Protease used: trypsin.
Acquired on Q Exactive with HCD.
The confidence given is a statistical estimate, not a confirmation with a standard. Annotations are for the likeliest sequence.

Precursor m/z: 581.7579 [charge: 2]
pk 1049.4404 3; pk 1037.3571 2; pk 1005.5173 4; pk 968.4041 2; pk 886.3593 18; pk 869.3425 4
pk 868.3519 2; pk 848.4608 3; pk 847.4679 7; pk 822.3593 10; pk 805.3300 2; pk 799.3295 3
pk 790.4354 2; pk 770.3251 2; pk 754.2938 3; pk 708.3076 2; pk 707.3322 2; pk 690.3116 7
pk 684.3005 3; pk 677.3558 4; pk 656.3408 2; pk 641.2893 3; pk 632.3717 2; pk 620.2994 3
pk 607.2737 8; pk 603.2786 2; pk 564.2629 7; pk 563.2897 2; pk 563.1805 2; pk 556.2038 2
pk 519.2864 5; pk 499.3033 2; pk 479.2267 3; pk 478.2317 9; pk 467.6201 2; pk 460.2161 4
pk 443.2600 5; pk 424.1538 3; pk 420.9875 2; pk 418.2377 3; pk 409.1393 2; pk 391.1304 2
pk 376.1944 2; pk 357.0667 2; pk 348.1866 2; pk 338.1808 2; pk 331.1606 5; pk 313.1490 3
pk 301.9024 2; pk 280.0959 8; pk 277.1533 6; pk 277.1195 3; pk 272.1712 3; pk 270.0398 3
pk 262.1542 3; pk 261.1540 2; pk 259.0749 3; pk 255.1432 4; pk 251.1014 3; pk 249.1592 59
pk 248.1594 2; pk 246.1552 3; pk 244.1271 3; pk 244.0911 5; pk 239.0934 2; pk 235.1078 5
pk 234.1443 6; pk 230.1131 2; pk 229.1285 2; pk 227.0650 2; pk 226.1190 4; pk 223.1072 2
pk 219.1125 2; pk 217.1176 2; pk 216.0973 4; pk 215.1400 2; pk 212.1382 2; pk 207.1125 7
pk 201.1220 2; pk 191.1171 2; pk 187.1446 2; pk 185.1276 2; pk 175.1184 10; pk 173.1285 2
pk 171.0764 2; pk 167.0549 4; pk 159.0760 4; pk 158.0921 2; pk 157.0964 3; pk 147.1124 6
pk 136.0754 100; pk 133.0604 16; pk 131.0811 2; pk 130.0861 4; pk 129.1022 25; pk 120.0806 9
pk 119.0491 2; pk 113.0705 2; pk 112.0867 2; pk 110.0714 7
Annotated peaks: 120.0806 [Imm-F], 133.0604 [y1], 136.0754 [Imm-Y], 216.0973 [y2-CH4SO], 223.1072 [internal YS-CO], 244.1271 [internal DK], 249.1592 [a2], 251.1014 [internal YS], 277.1195 [internal FE], 277.1533 [b2], 280.0959 [y2], 313.1490 [internal SDK-H2O], 331.1606 [internal SDK], 391.1304 [y3-H2O], 409.1393 [y3], 424.1538 [internal FEM(ox)], 478.2317 [internal SDKF], 556.2038 [y4], 620.2994 [y5-CH4SO], 684.3005 [y5], 799.3295 [y6], 822.3593 [y7-CH4SO], 868.3519 [y7-H2O], 869.3425 [y7-NH3], 886.3593 [y7]
Putative peptide: LYSDKFEM(ox)N (near certain)
Modifications: oxidation on M8
Molecular formula: C51H75N11O18S
Error: +0.0 ppm
Matched intensity: 52%
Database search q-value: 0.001
Precursor neutral mass: 1161.501 Da